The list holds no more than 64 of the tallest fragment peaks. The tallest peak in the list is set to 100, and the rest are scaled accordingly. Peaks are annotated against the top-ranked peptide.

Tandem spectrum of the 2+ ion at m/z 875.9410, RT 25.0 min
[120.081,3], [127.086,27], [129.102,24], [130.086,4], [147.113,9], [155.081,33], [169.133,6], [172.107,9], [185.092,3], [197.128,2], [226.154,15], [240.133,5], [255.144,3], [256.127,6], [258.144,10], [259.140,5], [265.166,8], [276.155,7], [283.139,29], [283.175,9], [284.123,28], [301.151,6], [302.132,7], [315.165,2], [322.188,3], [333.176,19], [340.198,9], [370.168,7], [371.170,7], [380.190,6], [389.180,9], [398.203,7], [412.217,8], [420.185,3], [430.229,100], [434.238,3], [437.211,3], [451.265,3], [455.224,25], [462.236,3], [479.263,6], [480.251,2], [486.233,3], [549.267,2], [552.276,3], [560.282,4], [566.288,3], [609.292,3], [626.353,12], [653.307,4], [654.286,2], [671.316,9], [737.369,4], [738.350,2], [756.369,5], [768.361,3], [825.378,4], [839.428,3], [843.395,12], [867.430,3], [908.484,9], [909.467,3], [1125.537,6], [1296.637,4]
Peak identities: 147.113 [y1]; 276.155 [y2]; 333.176 [y3]; 430.229 [y4]; 626.353 [y6]; 908.484 [y9]; 155.081 [b2]; 283.175 [b3]; 340.198 [b4]; 455.224 [b5]; 552.276 [b6]; 609.292 [b7]; 756.369 [b8]; 843.395 [b9]; 1125.537 [b12]; 129.102 [y1-H2O]; 130.086 [y1-NH3]; 258.144 [y2-H2O]; 315.165 [y3-H2O]; 412.217 [y4-H2O]; 265.166 [b3-H2O]; 322.188 [b4-H2O]; 437.211 [b5-H2O]; 738.350 [b8-H2O]; 825.378 [b9-H2O]; 127.086 [a2]; 867.430 [precursor-NH3 2+]; 169.133 [internal PV-CO]; 185.092 [internal SP]; 197.128 [internal PV]; 226.154 [internal PK]; 283.139 [internal PGQ]; 284.123 [internal PGE]; 301.151 [internal KGD]; 380.190 [internal PGQP]; 389.180 [internal PGFS]; 398.203 [internal PKGD]; 479.263 [internal PGQPV]; 486.233 [internal PGFSP]; 120.081 [Imm-F]
Rank 1: GPKGDPGFSPGQPVPGEK
Posterior probability: 0.99
Elemental formula: C78H119N21O25
Theoretical neutral mass: 1749.8686 Da
Precursor mass error: -0.7 ppm
Matched intensity: 82%

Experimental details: Sample conditions: run type: standard. These are HCD spectra. Material: synthetic peptides.